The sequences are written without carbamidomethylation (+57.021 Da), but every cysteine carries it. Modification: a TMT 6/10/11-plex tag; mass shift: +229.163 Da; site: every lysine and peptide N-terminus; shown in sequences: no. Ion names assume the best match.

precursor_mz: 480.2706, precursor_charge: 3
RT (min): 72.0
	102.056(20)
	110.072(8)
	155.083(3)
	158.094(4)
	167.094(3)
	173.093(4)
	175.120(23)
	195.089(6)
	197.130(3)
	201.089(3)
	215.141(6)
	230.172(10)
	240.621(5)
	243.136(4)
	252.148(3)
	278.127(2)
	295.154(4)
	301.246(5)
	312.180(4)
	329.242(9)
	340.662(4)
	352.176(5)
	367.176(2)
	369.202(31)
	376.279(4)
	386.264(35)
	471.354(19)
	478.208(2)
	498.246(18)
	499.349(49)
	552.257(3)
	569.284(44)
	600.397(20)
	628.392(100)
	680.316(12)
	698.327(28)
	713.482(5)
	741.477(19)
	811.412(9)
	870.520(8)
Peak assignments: 102.056 = imm. E | 110.072 = imm. H | 158.094 = y1-17 | 167.094 = int. GH-28 | 173.093 = int. EA-28 | 175.120 = y1 | 195.089 = int. GH | 201.089 = int. EA | 215.141 = int. LE-28 | 230.172 = tag ion | 240.621 = y4-18(2+) | 243.136 = int. LE | 295.154 = y2-17 | 301.246 = a1 | 312.180 = y2 | 329.242 = b1 | 340.662 = y6-18(2+) | 352.176 = y3-17 | 369.202 = y3 | 386.264 = b2 | 471.354 = a3 | 498.246 = y4 | 499.349 = b3 | 552.257 = y5-17 | 569.284 = y5 | 600.397 = a4 | 628.392 = b4 | 680.316 = y6-18 | 698.327 = y6 | 713.482 = a5 | 741.477 = b5 | 811.412 = y7 | 870.520 = b6
Interpretation: VGLELEAEGHR
Confidence: 0.99
Mods: only the fixed ones; Precursor mass error: +8.4 ppm; Share of listed intensity explained: 96%; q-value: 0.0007; From protein: Nicotinate phosphoribosyltransferase (Dhaf_0797, B8FWX4); Position in protein: 243-253; Species: Desulfitobacterium hafniense; Neutral mass: 1437.790 Da

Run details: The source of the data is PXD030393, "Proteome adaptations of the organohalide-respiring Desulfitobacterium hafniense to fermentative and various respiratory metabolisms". The sample was sourced from Desulfitobacterium hafniense DCB-2. The sample: strain: DCB-2; material: cells; extract: OFF-Gel peptide fraction; fraction: 03. Digestion of the proteins employed trypsin. Precursors were fragmented using HCD; instrument: Orbitrap Fusion Lumos.